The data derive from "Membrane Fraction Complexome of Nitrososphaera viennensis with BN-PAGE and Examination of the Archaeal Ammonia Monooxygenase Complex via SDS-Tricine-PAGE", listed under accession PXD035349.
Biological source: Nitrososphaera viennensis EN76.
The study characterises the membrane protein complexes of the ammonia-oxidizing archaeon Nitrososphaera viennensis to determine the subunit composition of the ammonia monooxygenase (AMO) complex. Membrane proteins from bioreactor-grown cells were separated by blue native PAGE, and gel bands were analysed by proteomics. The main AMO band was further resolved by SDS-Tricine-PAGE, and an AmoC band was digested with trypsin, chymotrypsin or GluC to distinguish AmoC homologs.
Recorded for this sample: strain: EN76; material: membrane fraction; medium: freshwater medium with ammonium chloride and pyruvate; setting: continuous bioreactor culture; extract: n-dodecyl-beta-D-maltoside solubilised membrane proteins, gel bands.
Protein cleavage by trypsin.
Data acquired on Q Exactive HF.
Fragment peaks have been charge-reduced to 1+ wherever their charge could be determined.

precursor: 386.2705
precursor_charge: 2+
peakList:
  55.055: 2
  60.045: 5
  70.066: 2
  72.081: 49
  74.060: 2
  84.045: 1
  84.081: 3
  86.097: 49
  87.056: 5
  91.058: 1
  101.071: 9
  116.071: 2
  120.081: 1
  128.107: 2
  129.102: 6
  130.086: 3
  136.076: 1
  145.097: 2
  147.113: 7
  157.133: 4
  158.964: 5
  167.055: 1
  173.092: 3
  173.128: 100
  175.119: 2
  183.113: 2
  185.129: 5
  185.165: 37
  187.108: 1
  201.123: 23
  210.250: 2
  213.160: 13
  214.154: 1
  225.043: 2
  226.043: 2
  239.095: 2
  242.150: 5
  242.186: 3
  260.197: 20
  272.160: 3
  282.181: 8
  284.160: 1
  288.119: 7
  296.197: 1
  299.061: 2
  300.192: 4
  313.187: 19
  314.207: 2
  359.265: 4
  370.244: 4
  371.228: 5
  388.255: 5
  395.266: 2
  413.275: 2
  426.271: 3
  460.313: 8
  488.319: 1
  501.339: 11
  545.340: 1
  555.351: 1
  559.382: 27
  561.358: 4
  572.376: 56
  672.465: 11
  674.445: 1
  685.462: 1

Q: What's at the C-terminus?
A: Residue: lysine (K).

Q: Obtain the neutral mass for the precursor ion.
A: It comes to 770.526 Da, via (m/z − 1.00728) × 2.

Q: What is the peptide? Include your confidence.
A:
* VLVTVLK, 0.99

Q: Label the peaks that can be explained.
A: imm V at 72.081; imm T at 74.060; imm K-NH3 at 84.081; imm L/I at 86.097; y(1)-H2O at 129.102; y(1)-NH3 at 130.086; y(1) at 147.113; int VT-CO at 173.128; int VT-H2O at 183.113; a(2) at 185.165; int VT at 201.123; b(2) at 213.160; y(2)-H2O at 242.186; y(2) at 260.197; int VTV-H2O at 282.181; int LVT-H2O at 296.197; int VTV at 300.192; int LVT at 314.207; y(3) at 359.265; b(4)-H2O at 395.266; b(4) at 413.275; y(4) at 460.313; y(5) at 559.382; y(6) at 672.465

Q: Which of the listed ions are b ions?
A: b2 and b4.